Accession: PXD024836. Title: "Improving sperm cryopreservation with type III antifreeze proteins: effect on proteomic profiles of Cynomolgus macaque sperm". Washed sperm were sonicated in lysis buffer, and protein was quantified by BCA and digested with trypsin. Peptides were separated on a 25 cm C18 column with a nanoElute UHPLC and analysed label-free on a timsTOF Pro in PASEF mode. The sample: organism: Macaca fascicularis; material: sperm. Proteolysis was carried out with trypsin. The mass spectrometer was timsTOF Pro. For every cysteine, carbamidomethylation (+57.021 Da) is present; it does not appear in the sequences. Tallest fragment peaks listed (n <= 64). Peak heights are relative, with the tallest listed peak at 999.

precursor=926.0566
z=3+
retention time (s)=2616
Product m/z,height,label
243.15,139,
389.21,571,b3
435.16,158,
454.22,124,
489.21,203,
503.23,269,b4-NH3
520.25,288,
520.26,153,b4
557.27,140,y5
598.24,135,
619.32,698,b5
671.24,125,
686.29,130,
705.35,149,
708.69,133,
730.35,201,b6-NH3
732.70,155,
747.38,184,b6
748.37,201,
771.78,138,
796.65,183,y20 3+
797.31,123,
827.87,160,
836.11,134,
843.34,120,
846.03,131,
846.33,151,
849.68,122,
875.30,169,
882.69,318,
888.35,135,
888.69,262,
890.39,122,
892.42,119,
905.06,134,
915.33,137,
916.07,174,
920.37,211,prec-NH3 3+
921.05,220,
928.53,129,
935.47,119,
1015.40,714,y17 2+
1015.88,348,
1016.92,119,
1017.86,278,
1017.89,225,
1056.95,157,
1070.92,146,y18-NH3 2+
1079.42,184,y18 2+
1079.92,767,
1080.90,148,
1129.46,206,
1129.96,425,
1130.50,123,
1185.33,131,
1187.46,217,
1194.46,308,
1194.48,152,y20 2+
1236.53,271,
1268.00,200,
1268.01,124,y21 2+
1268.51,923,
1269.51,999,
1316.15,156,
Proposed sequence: LQFMVQGCENM[Oxidation]CPSM[Oxidation]NLFSHGTR
How sure: 0.90
Alternative assignments: none close
Modifications: oxidation on M11 and oxidation on M15 | Calculated mass: 2775.1696 Da | Cleavages seen: 6 of 22 | Observed mass: 2775.148 Da | Residues the ladder does not order: L1-Q2, G7-F18, S19-R23